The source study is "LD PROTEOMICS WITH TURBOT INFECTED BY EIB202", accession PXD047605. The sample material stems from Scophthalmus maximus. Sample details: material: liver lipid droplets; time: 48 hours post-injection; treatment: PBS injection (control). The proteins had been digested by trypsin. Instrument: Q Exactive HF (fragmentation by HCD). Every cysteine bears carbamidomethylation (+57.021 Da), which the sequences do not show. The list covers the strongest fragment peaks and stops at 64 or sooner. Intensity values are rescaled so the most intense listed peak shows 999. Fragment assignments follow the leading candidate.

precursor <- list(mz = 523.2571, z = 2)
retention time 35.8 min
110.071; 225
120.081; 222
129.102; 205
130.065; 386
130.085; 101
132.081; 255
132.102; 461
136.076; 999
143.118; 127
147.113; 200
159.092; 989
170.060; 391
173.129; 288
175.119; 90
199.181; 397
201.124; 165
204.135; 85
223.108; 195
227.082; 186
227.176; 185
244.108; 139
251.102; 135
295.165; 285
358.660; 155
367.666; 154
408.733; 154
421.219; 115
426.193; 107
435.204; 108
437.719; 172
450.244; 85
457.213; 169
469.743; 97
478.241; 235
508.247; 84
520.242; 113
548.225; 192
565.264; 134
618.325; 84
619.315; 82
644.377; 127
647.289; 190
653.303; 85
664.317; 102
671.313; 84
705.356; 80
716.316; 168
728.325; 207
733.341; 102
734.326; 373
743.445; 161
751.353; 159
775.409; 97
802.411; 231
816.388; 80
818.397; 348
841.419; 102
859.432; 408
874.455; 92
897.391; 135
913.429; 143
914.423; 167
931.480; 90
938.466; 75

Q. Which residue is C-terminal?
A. Leucine or isoleucine [L/I].

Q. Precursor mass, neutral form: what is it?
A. First m/z − 1.00728, then × 2: 1044.500 Da.

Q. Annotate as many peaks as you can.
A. 110.071 is imm H, 132.102 is y1, 136.076 is imm Y, 159.092 is imm W, 244.108 is b2, 295.165 is y2, 421.219 is y8-H2O++, 618.325 is y5, 664.317 is b6, 671.313 is int PSHVSY, 705.356 is y6, 733.341 is b7-H2O, 751.353 is b7, 802.411 is y7, 841.419 is y8-H2O, 859.432 is y8, 914.423 is b8

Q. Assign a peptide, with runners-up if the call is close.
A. WGPSHVSYL (prob. 99%)